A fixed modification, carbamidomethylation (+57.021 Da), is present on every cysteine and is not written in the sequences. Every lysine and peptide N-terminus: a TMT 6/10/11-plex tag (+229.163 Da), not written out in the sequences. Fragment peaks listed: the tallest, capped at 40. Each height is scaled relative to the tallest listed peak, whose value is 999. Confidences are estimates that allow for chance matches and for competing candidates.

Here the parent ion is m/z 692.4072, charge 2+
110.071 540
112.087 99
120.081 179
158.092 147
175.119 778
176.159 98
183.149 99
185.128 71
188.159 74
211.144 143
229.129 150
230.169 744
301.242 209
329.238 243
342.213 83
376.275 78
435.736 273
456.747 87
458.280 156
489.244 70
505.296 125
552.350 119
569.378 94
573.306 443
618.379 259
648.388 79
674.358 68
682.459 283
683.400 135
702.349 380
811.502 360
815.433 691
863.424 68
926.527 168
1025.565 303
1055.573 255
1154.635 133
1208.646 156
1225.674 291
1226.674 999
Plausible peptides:
1. VEDELPLLAR - 99%
Molecular formula: C59[13C]4H107N14[15N]O19
Share of listed intensity explained: 64%
Cleavages seen: 7 of 9
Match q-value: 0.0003
Protein: Protein kinase domain-containing protein (NEMVEDRAFT_v1g237729, A7REV8)
Protein positions: 1108-1117
Order not shown by the fragments: P6-L7, L8-A9
Marked peaks: imm R-NH3 = 112.087 | y1-NH3 = 158.092 | y1 = 175.119 | int LP-CO = 183.149 | int LA = 185.128 | int LP = 211.144 | y2-NH3 = 229.129 | cleaved tag = 230.169 | a1 = 301.242 | b1 = 329.238 | y3-NH3 = 342.213 | b2 = 458.280 | y5-NH3 = 552.350 | y5 = 569.378 | b3 = 573.306 | a4 = 674.358 | y6 = 682.459 | p-H2O^2 = 683.400 | b4 = 702.349 | y7 = 811.502 | b5 = 815.433 | y8 = 926.527 | b7 = 1025.565 | y9 = 1055.573

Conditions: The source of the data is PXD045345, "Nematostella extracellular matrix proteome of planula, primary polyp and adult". In terms of species, the sample is from Nematostella vectensis. Digestion protease: trypsin. Mass spectrometer: Q Exactive.